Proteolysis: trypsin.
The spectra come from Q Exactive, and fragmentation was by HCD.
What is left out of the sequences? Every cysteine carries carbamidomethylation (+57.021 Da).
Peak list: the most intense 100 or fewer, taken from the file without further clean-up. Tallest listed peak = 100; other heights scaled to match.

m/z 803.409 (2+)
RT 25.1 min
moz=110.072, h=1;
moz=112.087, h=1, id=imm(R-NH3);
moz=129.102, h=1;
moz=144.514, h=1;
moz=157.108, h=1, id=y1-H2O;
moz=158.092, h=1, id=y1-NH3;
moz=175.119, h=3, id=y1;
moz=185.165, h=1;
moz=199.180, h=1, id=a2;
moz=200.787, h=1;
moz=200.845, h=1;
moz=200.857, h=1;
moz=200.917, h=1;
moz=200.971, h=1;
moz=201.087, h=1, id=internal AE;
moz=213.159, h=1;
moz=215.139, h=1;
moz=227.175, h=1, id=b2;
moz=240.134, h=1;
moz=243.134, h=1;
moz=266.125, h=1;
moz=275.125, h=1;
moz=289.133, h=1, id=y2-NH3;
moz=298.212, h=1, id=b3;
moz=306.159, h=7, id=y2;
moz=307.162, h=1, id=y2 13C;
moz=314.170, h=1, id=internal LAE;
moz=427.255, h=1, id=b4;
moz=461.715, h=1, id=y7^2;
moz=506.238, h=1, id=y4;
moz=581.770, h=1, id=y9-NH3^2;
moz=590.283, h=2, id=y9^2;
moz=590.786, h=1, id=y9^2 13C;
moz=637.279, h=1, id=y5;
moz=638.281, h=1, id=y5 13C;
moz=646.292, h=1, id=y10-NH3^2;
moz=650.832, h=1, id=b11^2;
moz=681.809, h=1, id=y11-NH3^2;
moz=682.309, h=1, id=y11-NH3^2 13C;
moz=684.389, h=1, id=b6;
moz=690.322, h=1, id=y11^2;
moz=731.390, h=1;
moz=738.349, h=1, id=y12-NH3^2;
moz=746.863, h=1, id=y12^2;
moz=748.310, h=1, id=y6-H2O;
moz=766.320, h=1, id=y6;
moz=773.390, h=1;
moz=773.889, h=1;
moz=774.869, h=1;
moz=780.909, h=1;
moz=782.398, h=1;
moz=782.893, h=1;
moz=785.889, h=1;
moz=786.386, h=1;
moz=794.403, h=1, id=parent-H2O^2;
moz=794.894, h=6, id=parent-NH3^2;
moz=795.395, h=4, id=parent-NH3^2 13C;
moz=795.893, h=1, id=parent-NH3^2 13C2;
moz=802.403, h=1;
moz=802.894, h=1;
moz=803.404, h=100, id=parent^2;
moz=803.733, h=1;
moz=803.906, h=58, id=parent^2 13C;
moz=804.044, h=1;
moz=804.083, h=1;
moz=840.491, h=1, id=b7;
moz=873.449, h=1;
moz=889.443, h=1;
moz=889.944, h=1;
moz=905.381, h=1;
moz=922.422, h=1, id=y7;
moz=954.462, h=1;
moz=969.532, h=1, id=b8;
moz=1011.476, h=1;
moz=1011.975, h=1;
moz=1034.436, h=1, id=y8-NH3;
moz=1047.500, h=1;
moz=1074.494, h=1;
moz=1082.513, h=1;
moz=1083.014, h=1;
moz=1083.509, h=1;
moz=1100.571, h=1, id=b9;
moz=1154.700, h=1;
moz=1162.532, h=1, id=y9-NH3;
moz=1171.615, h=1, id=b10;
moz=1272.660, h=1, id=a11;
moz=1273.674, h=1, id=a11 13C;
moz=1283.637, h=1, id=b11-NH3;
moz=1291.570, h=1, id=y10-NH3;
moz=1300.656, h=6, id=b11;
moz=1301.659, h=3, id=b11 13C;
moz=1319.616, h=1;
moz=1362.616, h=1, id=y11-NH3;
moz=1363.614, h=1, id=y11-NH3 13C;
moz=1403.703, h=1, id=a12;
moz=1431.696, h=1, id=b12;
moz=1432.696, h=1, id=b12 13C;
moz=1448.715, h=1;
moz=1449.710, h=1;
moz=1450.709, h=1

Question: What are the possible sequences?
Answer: LLAEKEREMAEMR [firm]

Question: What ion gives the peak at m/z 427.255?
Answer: The identity of the m/z 427.255 peak is b4: the first 4 residues (LLAE), charge 1+.

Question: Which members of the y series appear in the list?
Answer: y1, y2, y4, y5, y6, y7, y9, y11 and y12.